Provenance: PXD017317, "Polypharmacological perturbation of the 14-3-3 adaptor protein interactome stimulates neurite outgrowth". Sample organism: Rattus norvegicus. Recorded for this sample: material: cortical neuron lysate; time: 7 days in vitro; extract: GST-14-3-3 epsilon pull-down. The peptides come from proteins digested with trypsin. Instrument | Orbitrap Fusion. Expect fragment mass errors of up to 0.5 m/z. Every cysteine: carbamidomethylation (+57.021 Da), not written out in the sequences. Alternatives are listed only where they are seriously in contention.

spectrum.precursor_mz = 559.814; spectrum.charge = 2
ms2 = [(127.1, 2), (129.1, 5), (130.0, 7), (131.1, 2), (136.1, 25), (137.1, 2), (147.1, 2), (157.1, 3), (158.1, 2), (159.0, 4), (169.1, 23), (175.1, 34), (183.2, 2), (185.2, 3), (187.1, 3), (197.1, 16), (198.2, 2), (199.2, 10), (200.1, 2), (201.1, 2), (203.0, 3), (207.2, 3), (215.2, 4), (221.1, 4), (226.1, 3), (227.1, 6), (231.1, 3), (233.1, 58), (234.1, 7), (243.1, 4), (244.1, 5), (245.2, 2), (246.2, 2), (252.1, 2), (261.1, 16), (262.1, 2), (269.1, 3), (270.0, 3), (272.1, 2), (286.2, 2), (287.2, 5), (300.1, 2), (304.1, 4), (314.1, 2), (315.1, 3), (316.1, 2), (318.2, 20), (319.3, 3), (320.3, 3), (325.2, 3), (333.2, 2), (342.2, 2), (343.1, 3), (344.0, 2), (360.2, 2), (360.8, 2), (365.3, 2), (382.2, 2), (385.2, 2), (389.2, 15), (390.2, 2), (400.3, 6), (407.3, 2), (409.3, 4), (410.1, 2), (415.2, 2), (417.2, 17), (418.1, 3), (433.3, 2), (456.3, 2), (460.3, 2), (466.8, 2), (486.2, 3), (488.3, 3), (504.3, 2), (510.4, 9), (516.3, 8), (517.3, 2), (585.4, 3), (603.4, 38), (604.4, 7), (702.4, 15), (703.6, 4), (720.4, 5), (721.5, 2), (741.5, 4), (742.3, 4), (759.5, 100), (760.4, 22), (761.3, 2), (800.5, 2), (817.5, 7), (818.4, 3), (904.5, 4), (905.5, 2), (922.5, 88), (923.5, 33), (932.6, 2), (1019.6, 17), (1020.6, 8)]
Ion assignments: 175.1 = y1 +R; 304.1 = y2 +E; 603.4 = y5 +SVI; 759.5 = y7 +GV; 922.5 = y8 +Y; 1019.6 = y9 +P; 510.4 = y9^2; 197.1 = b2 +VP; 157.1 = y1-18; 287.2 = y2-17; 741.5 = y7-18; 904.5 = y8-18; 169.1 = a2; 389.2 = a4; 488.3 = a5; 417.2 = b4 or y3; 702.4 = y6 or b7; 136.1 = imm(Y); 604.4 = y5 iso1; 760.4 = y7 iso1; 923.5 = y8 iso1; 1020.6 = y9 iso1
Sequence: VPYGVSVIER (confident, 99%)
Modifications: none
Formula: C51H83N13O15
Explained intensity: 61%
Bonds covered: 6 of 9
Source protein: Family with sequence similarity 110, member A (Fam110a, A0A8I5ZVL3)
Residues: 427-436
Protein's organism: Rattus norvegicus
Observed mass: 1117.613 Da
Order not fixed by the main ion series: G4-V5, S6-I8